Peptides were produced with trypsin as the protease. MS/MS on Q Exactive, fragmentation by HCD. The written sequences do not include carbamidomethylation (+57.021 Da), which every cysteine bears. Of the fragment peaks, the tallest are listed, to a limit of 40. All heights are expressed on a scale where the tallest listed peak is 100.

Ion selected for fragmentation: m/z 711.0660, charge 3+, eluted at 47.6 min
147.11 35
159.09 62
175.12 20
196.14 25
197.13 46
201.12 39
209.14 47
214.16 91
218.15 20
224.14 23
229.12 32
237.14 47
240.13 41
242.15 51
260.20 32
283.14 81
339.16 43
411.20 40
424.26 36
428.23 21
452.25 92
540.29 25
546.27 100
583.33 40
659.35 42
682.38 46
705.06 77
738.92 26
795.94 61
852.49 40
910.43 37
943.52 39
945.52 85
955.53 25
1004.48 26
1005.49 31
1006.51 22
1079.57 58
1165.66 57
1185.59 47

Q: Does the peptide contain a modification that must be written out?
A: None to report.

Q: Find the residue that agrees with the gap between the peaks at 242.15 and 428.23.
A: Gap: 186.08 | Match: tryptophan (W) | Residue mass: 186.08

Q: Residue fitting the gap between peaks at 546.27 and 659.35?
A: Gap 113.08: leucine or isoleucine (L/I), residue mass 113.08.

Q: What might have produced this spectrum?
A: QIWLNLGVKPSHVLPGNMK, probability 0.99

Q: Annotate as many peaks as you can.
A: 147.11 [y1]; 159.09 [immonium W]; 209.14 [int. HV-CO]; 214.16 [a2]; 224.14 [b2-H2O]; 237.14 [int. HV]; 242.15 [b2]; 411.20 [b3-NH3]; 428.23 [b3]; 540.29 [y10^2]; 546.27 [y5]; 659.35 [y6]; 682.38 [y13^2]; 705.06 [parent-H2O^3]; 738.92 [y14^2]; 795.94 [y15^2]; 852.49 [y16^2]; 945.52 [y17^2]; 1079.57 [y10]